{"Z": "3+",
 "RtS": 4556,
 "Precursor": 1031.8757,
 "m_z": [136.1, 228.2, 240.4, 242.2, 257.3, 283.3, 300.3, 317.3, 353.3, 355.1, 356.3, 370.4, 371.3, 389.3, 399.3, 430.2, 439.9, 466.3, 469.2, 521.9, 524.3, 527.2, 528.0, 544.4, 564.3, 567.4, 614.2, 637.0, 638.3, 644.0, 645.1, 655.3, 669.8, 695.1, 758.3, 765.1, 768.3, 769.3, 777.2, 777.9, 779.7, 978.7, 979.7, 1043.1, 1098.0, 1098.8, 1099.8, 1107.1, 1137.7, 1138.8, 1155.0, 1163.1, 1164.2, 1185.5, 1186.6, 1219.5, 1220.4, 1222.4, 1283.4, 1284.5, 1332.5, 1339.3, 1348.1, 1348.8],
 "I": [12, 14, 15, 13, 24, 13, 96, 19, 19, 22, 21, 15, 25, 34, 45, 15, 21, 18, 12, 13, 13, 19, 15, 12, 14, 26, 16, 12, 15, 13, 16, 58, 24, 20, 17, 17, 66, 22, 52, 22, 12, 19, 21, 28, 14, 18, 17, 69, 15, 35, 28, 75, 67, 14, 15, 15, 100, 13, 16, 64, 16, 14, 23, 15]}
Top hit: ADIVQQLLQQGASPN(deam)AATTSGYTPLHLAAR - low, 55%; or ADIVQQLLQQ(deam)GASPNAATTSGYTPLHLAAR - very low, 25%; or ADIVQQLLQQGASPNAATTSGYTPLHLAAR as its M+1 isotope - very low, 5%
Protein: Ankyrin-3 (Ank3, G5E8K5)
Position in protein: 495-524
Protein's organism: Mus musculus
Measured neutral mass: 3092.605 Da
Assignments under the best match: immonium Y at 136.1; y2-H2O at 228.2; b3 at 300.3; y3 at 317.3; y7++ at 389.3; b4 at 399.3; y4 at 430.2; y8++ at 439.9; b5 at 527.2; y5 at 567.4; b6-NH3 at 638.3; y12++ at 644.0; b6 at 655.3; b7 at 768.3; b7 isotope at 769.3; y7 at 777.2; y21++ at 1043.1; y10 at 1098.8; y22++ at 1107.1; b10 at 1137.7; y11 at 1185.5; y24++ at 1220.4; y25++ at 1284.5; y26++ at 1348.1

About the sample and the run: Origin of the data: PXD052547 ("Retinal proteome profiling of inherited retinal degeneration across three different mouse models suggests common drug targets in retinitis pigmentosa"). Origin (species): Mus musculus. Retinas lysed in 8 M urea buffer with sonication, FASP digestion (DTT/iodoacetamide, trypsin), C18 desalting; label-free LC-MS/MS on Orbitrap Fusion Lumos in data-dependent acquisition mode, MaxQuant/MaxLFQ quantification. The sample: material: retina; genotype: RhoP23H/WT heterozygous; health: retinitis pigmentosa model (autosomal dominant). Proteins were cut into peptides with trypsin. Note that the data were acquired on Orbitrap Fusion Lumos with HCD fragmentation. Fragment tolerance: 0.5 m/z.